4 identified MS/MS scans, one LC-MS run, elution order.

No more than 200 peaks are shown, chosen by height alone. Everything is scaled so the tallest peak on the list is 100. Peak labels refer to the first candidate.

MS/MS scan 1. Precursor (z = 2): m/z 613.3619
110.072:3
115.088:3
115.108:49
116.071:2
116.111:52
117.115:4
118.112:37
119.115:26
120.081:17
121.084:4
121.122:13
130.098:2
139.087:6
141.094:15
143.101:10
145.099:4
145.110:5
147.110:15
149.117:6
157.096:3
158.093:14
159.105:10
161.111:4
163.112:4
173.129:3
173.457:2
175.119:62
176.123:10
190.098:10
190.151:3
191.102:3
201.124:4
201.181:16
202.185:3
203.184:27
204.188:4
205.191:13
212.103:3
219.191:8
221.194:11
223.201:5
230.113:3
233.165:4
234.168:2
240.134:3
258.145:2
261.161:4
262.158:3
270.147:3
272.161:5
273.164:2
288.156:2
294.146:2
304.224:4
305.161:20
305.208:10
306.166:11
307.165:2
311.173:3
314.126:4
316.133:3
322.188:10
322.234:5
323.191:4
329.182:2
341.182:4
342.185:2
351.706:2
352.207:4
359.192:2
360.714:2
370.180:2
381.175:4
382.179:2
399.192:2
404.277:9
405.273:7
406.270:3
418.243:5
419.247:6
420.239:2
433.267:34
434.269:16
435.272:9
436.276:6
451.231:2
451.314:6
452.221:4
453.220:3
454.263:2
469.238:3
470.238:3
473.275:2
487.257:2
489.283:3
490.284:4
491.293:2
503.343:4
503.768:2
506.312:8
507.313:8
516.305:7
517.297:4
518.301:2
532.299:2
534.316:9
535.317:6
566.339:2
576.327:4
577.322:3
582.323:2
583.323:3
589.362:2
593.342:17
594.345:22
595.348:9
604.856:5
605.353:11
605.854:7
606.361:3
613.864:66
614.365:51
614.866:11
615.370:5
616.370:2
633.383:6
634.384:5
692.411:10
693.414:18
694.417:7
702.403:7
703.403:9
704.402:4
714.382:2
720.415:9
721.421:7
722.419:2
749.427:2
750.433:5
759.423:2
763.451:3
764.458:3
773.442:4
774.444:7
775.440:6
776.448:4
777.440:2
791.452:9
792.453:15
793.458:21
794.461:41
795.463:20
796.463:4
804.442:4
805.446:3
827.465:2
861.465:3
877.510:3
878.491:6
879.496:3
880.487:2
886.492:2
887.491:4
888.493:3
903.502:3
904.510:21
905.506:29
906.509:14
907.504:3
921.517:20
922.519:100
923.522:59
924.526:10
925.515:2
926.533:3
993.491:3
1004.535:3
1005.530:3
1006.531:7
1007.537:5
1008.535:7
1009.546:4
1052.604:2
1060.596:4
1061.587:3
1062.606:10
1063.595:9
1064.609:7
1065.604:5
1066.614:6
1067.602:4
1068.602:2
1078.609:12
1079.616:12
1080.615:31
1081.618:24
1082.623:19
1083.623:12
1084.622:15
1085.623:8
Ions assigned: y1 +R at 175.12, y2 +F at 322.19, y4 +AL at 506.31, y5 +S at 593.34, y6 +V at 692.41, y7 +T at 793.46, b1 +[iTRAQ8plex]-Q at 433.27, b2 +T at 534.32, b3 +V at 633.38, b4 +S at 720.42, b5 +A at 791.45, y1-NH3 at 158.09, y2-NH3 at 305.16, y3-NH3 at 418.24, y4-NH3 at 489.28, b2-H2O at 516.31, b2-NH3 at 517.30, b4-H2O at 702.40, b4-NH3 at 703.40, b5-H2O at 773.44, b5-NH3 at 774.44, a1 at 405.27, parent-NH3^2 at 604.86, int(VSA-H2O) at 240.13, int(VSA) at 258.15, int(TVS-H2O) at 270.15, int(SAL) at 272.16, int(TVS) at 288.16, int(TVSA) at 359.19, reporter at 115.11, reporter at 116.11, reporter at 117.12, reporter at 118.11, reporter at 119.12, reporter at 121.12, y1 isotope at 176.12, int(SAL) isotope at 273.16, y2 isotope at 323.19, b1 isotope at 434.27, b1 2nd isotope at 435.27, b2-NH3 isotope at 518.30, b2 isotope at 535.32, b3 isotope at 634.38, b4-NH3 isotope at 704.40, b4 isotope at 721.42, b4 2nd isotope at 722.42
Peptide call: [iTRAQ8plex]-QTVSALFR 99%
Mods: an iTRAQ 8-plex tag on the N-terminus
Intensity explained: 31%
Bonds covered: 7 of 7

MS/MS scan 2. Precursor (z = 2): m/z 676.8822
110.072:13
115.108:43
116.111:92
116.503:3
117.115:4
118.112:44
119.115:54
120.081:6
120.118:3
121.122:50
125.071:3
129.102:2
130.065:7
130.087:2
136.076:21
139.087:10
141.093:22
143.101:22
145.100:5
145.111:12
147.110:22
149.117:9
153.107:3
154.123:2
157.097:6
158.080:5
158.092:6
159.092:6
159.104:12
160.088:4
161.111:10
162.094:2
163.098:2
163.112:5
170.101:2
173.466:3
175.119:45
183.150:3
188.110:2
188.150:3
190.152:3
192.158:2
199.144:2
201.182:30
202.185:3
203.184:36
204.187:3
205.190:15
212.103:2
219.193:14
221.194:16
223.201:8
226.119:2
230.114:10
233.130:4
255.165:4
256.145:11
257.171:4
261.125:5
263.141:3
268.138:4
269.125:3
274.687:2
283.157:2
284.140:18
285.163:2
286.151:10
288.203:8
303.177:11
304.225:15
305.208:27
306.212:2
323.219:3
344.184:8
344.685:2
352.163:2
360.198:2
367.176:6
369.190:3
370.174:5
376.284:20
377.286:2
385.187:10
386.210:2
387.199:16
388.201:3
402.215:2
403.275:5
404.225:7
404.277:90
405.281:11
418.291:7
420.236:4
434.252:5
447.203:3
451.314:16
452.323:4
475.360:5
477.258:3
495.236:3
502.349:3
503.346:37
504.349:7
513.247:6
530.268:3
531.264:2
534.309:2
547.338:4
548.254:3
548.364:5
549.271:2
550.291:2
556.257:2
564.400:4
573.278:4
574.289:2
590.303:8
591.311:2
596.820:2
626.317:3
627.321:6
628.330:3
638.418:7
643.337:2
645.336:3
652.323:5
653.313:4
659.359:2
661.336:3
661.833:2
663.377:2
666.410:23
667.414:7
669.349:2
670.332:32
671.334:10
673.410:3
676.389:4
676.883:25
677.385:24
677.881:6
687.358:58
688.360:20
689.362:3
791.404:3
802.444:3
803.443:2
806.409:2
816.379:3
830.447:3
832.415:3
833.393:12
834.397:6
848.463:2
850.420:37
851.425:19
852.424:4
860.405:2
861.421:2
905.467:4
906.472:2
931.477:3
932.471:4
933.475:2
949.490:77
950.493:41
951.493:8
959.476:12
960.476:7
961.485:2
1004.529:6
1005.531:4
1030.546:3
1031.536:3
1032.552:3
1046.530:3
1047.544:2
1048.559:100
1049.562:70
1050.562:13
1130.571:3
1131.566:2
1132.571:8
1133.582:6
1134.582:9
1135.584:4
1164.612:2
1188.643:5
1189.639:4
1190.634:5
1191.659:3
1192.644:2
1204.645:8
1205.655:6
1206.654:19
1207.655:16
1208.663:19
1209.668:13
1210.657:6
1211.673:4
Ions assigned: y1 +R at 175.12, y2 +Q at 303.18, y3 +T at 404.23, y4 +W at 590.30, y5 +P at 687.36, y5^2 at 344.18, y6 +Y at 850.42, y7 +V at 949.49, b1 +[iTRAQ8plex]-V at 404.28, b2 +V at 503.35, b3 +Y at 666.41, y1-NH3 at 158.09, y2-NH3 at 286.15, y3-H2O at 386.21, y3-NH3 at 387.20, y4-NH3 at 573.28, y5-H2O at 669.35, y5-NH3 at 670.33, y6-H2O at 832.42, y6-NH3 at 833.39, y7-H2O at 931.48, y7-NH3 at 932.47, a1 at 376.28, a2 at 475.36, a3 at 638.42, parent^2 at 676.88, int(TQ-H2O) at 212.10, int(TQ) at 230.11, int(YP-CO) at 233.13, int(PW-CO) at 256.15, int(YP) at 261.13, int(VY) at 263.14, int(PW) at 284.14, int(PWT-H2O) at 367.18, int(PWT) at 385.19, int(YPW) at 447.20, int(PWTQ) at 513.25, int(YPWT) at 548.25, imm Y at 136.08, imm W at 159.09, reporter at 115.11, reporter at 116.11, reporter at 117.12, reporter at 118.11, reporter at 119.12, reporter at 120.12, reporter at 121.12, y5^2 isotope at 344.69, a1 isotope at 377.29, y3-NH3 isotope at 388.20, b1 isotope at 405.28, b2 isotope at 504.35, y4 isotope at 591.31, b3 isotope at 667.41, y5-NH3 isotope at 671.33, parent^2 isotope at 677.39, parent^2 2nd isotope at 677.88, y5 isotope at 688.36, y5 2nd isotope at 689.36, y6-NH3 isotope at 834.40, y6 isotope at 851.43, y6 2nd isotope at 852.42, y7-NH3 isotope at 933.48, y7 isotope at 950.49, y7 2nd isotope at 951.49
Peptide call: [iTRAQ8plex]-VVYPWTQR 99%
Mods: an iTRAQ 8-plex tag on the N-terminus
Intensity explained: 54%
Bonds covered: 7 of 7

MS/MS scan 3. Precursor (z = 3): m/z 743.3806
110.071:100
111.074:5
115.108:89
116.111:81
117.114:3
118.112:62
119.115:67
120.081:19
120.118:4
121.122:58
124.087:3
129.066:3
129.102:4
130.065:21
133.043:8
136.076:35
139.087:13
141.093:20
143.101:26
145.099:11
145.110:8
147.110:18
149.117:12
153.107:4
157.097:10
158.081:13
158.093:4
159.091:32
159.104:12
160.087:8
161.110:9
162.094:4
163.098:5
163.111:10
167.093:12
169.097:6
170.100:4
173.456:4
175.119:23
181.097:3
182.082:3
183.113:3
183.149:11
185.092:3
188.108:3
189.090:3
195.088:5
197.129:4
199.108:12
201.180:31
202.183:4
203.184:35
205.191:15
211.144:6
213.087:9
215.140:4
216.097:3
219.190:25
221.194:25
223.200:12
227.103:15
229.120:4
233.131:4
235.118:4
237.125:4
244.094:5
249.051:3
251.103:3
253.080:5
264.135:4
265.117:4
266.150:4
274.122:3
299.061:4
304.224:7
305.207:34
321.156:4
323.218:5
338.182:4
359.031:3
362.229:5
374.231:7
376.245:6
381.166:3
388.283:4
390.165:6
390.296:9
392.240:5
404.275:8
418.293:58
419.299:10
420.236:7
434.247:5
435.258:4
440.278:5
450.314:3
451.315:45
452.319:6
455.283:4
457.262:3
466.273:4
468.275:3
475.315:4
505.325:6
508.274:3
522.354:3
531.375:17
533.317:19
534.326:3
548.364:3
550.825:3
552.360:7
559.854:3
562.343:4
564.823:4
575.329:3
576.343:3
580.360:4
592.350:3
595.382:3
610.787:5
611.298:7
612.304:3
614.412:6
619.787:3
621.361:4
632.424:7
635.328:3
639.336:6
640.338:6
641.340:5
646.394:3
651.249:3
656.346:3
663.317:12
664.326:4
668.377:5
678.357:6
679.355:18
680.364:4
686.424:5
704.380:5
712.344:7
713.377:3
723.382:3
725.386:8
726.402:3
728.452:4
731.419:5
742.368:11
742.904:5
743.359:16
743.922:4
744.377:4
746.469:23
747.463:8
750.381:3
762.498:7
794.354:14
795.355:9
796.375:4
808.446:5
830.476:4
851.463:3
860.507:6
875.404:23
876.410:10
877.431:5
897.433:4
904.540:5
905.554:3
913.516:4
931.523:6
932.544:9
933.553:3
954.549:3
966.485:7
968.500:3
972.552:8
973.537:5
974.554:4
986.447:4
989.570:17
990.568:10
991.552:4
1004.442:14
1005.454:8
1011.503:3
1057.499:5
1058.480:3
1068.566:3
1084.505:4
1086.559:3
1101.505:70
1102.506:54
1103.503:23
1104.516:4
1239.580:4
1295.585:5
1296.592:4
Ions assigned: y1 +R at 175.12, y2 +Y at 338.18, y4 +C[Carbamidomethyl]I at 611.30, y5 +T at 712.34, y6 +Y at 875.40, y7 +E at 1004.44, y8 +P at 1101.51, y9^2 +H at 619.79, y10 +G at 1295.59, b1 +[iTRAQ8plex]-I at 418.29, b2 +L at 531.38, b3 +T at 632.42, b4 +N at 746.47, b5 +W at 932.54, b6 +G at 989.57, y1-NH3 at 158.09, y2-NH3 at 321.16, y3-NH3 at 434.25, y7-H2O at 986.45, y9-H2O^2 at 610.79, b3-H2O at 614.41, b4-H2O at 728.45, b6-NH3 at 972.55, a1 at 390.30, int(WGH) at 381.17, int(PEY) at 390.17, imm H at 110.07, imm C(cam) at 133.04, imm Y at 136.08, imm W at 159.09, reporter at 115.11, reporter at 116.11, reporter at 117.11, reporter at 118.11, reporter at 119.12, reporter at 120.12, reporter at 121.12, imm H isotope at 111.07, b1 isotope at 419.30, y4 isotope at 612.30, y6 isotope at 876.41, b5 isotope at 933.55, b6 isotope at 990.57, y7 isotope at 1005.45, y8 isotope at 1102.51, y8 2nd isotope at 1103.50, y8 3rd isotope at 1104.52, y10 isotope at 1296.59
Peptide call: [iTRAQ8plex]-ILTNWGHPEYTC[Carbamidomethyl]IYR via the M+1 peak 99%
Mods: an iTRAQ 8-plex tag on the N-terminus and carbamidomethylation on C12
Intensity explained: 48%
Bonds covered: 13 of 14
Species: Sus scrofa

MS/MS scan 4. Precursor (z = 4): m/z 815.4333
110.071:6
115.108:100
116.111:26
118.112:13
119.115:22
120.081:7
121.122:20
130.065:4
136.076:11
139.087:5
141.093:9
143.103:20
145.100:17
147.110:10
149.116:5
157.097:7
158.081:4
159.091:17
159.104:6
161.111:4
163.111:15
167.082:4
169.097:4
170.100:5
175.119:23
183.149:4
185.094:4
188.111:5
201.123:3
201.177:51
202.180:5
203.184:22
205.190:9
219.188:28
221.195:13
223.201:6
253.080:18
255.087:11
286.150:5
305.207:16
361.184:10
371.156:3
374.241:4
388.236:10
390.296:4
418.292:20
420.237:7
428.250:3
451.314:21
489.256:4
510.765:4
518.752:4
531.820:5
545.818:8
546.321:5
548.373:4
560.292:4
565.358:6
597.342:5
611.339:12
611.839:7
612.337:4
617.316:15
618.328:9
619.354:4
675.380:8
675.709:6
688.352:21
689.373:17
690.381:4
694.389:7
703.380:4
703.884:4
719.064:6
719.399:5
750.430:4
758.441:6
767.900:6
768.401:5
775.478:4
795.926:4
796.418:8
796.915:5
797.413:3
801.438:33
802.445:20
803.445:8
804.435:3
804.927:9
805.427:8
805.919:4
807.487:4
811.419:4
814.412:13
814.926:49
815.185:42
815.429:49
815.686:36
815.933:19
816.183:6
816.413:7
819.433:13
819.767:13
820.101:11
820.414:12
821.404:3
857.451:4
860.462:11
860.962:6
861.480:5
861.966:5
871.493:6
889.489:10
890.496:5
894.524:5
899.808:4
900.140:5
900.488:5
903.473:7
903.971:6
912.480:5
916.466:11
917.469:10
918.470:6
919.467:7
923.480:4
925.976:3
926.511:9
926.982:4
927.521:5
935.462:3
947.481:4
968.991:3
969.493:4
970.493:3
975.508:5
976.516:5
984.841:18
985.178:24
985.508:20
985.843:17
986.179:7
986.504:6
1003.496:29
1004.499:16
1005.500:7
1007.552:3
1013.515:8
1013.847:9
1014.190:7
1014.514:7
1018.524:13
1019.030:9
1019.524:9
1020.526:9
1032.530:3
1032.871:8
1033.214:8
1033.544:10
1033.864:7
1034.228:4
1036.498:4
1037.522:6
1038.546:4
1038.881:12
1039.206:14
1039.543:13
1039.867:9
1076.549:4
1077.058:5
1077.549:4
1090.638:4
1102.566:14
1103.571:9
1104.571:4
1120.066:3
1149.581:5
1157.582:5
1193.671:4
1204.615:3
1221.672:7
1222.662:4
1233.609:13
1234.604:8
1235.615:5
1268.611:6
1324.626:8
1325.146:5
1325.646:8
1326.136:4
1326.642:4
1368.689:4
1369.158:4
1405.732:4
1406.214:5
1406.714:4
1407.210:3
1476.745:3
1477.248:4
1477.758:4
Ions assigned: y1 +R at 175.12, y3 +WQ at 489.26, y4 +A at 560.29, y5 +G at 617.32, y6 +A at 688.35, y7 +I at 801.44, y8 +D at 916.47, y9 +S at 1003.50, y10 +V at 1102.57, y11 +M at 1233.61, y16^2 at 1018.52, y18^2 +FM at 1157.58, b1 +[iTRAQ8plex]-I at 418.29, b4 +SNR at 775.48, b4^2 at 388.24, b7 +PAF at 1090.64, b7^2 at 545.82, b8 +M at 1221.67, b8^2 at 611.34, b10^2 +PS at 703.38, b11^2 +E at 767.90, b12^2 +G at 796.42, b13^3 +K[iTRAQ8plex] at 675.38, b14^3 +M at 719.06, b17^3 +VSD at 819.43, b20^3 +IAG at 899.81, b21^3 +A at 923.48, y2-NH3 at 286.15, b4-NH3 at 758.44, b5-NH3^2 at 428.25, a1 at 390.30, a8 at 1193.67, int(PSEG) at 371.16, imm W at 159.09, reporter at 115.11, reporter at 116.11, reporter at 118.11, reporter at 119.12, reporter at 121.12, b7^2 isotope at 546.32, b8^2 isotope at 611.84, b8^2 2nd isotope at 612.34, b13^3 isotope at 675.71, b10^2 isotope at 703.88, b14^3 isotope at 719.40, b11^2 isotope at 768.40, b12^2 isotope at 796.92, b12^2 2nd isotope at 797.41, y7 isotope at 802.45, y7 2nd isotope at 803.45, b17^3 isotope at 819.77, b17^3 2nd isotope at 820.10, b20^3 isotope at 900.14, y8 isotope at 917.47, y8 2nd isotope at 918.47, y8 3rd isotope at 919.47, y9 isotope at 1004.50, y9 2nd isotope at 1005.50, y16^2 isotope at 1019.03, y16^2 2nd isotope at 1019.52, y10 isotope at 1103.57, y10 2nd isotope at 1104.57, y11 isotope at 1234.60, y11 2nd isotope at 1235.62
Peptide call: [iTRAQ8plex]-ISNRPAFMPSEGK[iTRAQ8plex]MVSDIAGAWQR via the M+2 peak 99%
Mods: an iTRAQ 8-plex tag on the N-terminus and an iTRAQ 8-plex tag on K13
Intensity explained: 38%
Bonds covered: 18 of 23
Species: Sus scrofa

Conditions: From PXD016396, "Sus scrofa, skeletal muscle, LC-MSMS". The sample was sourced from Sus scrofa domesticus. The peptides result from digestion with trypsin. Instrument used: Orbitrap Fusion. Fragmentation used: HCD.